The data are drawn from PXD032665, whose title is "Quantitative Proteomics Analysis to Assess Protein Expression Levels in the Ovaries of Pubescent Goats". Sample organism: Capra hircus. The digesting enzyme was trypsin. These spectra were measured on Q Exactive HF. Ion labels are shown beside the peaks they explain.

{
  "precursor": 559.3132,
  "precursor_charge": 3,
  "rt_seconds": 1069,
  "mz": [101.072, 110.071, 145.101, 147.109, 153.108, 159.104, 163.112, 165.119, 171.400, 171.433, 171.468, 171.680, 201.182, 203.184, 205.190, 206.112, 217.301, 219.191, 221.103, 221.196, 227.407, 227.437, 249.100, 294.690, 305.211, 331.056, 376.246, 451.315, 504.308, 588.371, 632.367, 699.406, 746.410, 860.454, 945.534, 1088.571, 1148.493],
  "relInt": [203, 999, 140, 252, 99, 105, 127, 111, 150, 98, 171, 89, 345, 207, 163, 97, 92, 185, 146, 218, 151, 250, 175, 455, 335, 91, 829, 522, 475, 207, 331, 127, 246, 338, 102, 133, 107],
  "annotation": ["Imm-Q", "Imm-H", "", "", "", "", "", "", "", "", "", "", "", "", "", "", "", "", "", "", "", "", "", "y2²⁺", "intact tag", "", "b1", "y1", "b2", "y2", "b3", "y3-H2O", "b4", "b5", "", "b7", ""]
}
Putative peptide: (+304.21)-AQQNNVEHK(+304.21)
Assignment confidence: almost certain, 99%
Mods: an iTRAQ 8-plex tag on the N-terminus and an iTRAQ 8-plex tag on K9; Calculated monoisotopic mass: 1674.9263 Da; Matched intensity: 59%; Cleavages seen: 7 of 8; Source protein: 40S ribosomal protein S7 (RPS7, A0A8C2PL01); Position in protein: 184-192; Protein's organism: Capra hircus; Residues the ladder does not order: V6-E7